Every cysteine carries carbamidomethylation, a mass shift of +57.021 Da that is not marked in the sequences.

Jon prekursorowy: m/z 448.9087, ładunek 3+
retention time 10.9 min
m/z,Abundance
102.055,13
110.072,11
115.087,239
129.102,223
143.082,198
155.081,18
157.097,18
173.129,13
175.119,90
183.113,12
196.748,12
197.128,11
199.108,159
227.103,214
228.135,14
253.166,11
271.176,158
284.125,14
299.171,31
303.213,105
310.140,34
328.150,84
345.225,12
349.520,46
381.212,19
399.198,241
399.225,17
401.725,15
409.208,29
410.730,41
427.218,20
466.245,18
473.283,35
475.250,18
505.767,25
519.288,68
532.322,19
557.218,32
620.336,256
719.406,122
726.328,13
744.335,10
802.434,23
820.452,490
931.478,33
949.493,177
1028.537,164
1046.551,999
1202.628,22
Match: AAGVPETVTSEKR (0.99)
Mass error: -0.2 ppm; Cleavages seen: 9 of 12; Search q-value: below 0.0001; Protein: Major facilitator superfamily (MFS) profile domain-containing protein (SMACR_00729, A0A8S9A6A8); Observed mass: 1343.704 Da; Stretches of unproven order: G3-V4, S10-E11
Labelled peaks: y1 = 175.119, y2 = 303.213, y4 = 519.288, y5 = 620.336, y6 = 719.406, y7 = 820.452, y7++ = 410.730, y8 = 949.493, y8++ = 475.250, y9 = 1046.551, y11 = 1202.628, b2 = 143.082, b4 = 299.171, y7-H2O = 802.434, y7-H2O++ = 401.725, y8-H2O = 931.478, y8-H2O++ = 466.245, y9-H2O = 1028.537, a2 = 115.087, a4 = 271.176, internal GV-CO = 129.102, internal GV = 157.097, internal VP = 197.128, internal PE-CO = 199.108, internal PE = 227.103, internal AGV = 228.135, internal PET-H2O = 310.140, internal PET = 328.150, internal VPET = 427.218, imm E = 102.055

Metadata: Species: Sordaria macrospora. Sample details: strain: R19027 (wild type); genotype: wild type; genome: PRJNA391581; material: mycelium; time: 7 days; medium: BMM liquid medium; method: trypsin digestion, pH 8. Cleavage enzyme: trypsin.